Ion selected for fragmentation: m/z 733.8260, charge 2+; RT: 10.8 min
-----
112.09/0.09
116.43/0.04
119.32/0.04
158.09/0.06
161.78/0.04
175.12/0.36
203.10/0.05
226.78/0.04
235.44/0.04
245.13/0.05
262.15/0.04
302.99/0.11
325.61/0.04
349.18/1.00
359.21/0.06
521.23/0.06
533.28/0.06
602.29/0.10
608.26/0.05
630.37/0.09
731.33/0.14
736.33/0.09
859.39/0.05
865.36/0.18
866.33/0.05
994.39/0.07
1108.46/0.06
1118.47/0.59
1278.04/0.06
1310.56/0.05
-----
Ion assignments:
y1 175.12
y2 262.15
y3 349.18
y5 521.23
y6 608.26
y7 736.33
y8 865.36
y9 994.39
y10 1108.46
b2 203.10
b3 359.21
b5 602.29
b6 731.33
b7 859.39
b10 1118.47
y1-NH3 158.09
y2-NH3 245.13
R-NH3 immonium 112.09
Best candidate: TTRNEEQSGDSSR - 99%
Modified residues: none | Molecular formula: C54H91N21O27 | Monoisotopic mass: 1465.6393 Da | Taxon: Homo sapiens | Precursor neutral mass: 1465.637 Da | Residues the ladder does not order: G9-D10

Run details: The sample under study is from Homo sapiens. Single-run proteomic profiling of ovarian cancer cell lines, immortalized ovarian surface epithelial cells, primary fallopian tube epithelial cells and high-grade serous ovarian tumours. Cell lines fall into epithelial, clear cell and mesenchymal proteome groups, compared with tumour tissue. Conditions of this sample: material: cell line; strain: OVKATE. Proteins were digested with trypsin. The method of fragmentation was HCD.